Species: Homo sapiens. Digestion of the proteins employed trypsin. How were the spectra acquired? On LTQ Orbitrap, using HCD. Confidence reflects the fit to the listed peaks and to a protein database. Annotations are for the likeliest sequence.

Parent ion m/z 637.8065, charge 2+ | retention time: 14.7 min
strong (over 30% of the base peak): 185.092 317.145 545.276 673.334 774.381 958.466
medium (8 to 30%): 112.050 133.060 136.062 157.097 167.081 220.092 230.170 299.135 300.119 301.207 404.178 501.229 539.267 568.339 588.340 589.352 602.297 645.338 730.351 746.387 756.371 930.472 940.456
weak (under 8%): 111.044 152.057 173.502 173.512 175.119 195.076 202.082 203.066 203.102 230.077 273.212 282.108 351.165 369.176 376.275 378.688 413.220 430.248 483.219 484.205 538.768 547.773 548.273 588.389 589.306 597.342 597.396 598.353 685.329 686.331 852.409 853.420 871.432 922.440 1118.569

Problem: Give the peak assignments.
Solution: [(133.06, "y1"), (220.09, "y2"), (317.15, "y3"), (404.18, "y4"), (501.23, "y5"), (301.21, "b1"), (430.25, "b2"), (545.28, "b3"), (602.30, "b4"), (673.33, "b5"), (774.38, "b6"), (871.43, "b7"), (958.47, "b8"), (202.08, "y2-H2O"), (203.07, "y2-NH3"), (299.14, "y3-H2O"), (300.12, "y3-NH3"), (483.22, "y5-H2O"), (484.21, "y5-NH3"), (756.37, "b6-H2O"), (853.42, "b7-H2O"), (940.46, "b8-H2O"), (273.21, "a1"), (645.34, "a5"), (746.39, "a6"), (930.47, "a8"), (157.10, "internal PS-CO"), (167.08, "internal PS-H2O"), (185.09, "internal PS"), (369.18, "internal PSPS"), (230.17, "tag ion")]

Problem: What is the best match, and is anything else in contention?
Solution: [TMT6plex]-AEDGATPSPSN (99%)